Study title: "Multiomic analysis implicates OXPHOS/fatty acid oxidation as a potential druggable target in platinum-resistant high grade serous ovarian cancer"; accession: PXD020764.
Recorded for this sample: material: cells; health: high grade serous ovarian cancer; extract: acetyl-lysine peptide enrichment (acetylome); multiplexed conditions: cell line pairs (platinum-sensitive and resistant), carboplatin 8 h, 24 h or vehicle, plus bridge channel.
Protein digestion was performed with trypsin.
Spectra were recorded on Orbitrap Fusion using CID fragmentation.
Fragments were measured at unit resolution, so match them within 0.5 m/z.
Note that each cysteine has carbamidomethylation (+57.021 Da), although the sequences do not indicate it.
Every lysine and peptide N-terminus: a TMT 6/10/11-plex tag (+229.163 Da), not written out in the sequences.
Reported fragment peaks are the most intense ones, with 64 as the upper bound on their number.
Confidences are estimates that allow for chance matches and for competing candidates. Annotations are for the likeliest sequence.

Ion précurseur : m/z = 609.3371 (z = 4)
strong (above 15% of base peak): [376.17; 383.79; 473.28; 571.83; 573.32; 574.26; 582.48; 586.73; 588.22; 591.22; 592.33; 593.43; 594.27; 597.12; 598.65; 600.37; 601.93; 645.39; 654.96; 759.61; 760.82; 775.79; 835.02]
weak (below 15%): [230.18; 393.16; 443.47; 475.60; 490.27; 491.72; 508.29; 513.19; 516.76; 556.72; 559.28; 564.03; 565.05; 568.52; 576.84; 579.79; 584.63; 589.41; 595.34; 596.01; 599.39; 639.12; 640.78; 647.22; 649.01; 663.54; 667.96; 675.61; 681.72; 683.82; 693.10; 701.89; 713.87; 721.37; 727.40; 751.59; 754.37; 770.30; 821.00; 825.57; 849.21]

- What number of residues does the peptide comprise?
  16 residues in total.

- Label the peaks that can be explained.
  383.79,y(4)(2+)
835.02,b(12)(2+)
645.39,y(8)(2+)
654.96,b(14)(3+)
473.28,y(2)
775.79,y(10)(2+)
573.32,b(8)(2+)
571.83,y(7)(2+)
376.17,y(1)
701.89,y(9)(2+)
683.82,y(15)(3+)
647.22,b(9)(2+)
849.21,y(11)(2+)
516.76,b(7)(2+)
443.47,b(6)(2+)
721.37,b(5)-17

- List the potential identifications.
  1. RPPSAFFLFCSEHRPK (0.99)

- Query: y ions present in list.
  y1, y2, y4, y7, y8, y9, y10, y11 and y15.

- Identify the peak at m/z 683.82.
  The peak at m/z 683.82 is the ion y(15)(3+), which here means the last 15 residues (PPSAFFLFCSEHRPK), charge 3+.